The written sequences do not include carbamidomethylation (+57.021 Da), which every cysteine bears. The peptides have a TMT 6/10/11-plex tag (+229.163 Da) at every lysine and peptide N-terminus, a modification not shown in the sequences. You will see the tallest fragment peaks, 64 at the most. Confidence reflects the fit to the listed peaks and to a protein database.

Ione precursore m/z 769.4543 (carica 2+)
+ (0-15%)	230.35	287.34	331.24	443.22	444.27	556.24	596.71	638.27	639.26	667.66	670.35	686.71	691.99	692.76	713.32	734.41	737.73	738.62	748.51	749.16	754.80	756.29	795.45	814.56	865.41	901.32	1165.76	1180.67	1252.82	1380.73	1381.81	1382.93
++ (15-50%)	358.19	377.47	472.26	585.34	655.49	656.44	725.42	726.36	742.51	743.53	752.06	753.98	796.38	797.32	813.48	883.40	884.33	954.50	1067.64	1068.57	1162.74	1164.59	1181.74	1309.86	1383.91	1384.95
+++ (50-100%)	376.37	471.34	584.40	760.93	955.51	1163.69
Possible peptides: {"GALIASASFDK": 0.99}
Formula: C64[13C]8H118N14[15N]2O20; Mass error: +1.5 ppm; Cleavages seen: 9 of 10; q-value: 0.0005; Protein match: Notchless protein (PAPYR_284, A0ABQ8UX47); Position in protein: 379-389; Organism: Paratrimastix pyriformis; Neutral mass: 1536.894 Da
Annotated peaks:
  376.37 y1
  638.27 y3
  725.42 y4
  796.38 y5
  883.40 y6
  954.50 y7
  1067.64 y8
  1180.67 y9
  287.34 b1
  358.19 b2
  471.34 b3
  584.40 b4
  655.49 b5
  742.51 b6
  813.48 b7
  1162.74 b10
  865.41 y6-H2O
  1163.69 y9-NH3
  795.45 b7-H2O
  443.22 a3
  760.93 parent-H2O 2+
  377.47 y1 iso1
  585.34 b4 iso1
  814.56 b7 iso1
  1164.59 y9-NH3 iso1

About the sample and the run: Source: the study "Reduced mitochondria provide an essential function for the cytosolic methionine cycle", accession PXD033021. Species: Paratrimastix pyriformis. Differential centrifugation fractions (9 pellets plus cytosol); SP3 trypsin digestion; TMT10plex labelling; pooled and high-pH reversed-phase fractionated into 8 fractions; nanoLC on 50 cm EASY-Spray column, Orbitrap Fusion SPS-MS3. Experimental condition: material: cells; tmt channels: differential centrifugation subcellular fractions (LOPIT). Protein cleavage by trypsin. Spectra were recorded on Orbitrap Fusion using CID fragmentation. Low-resolution MS/MS; allow 0.5 m/z on fragment masses.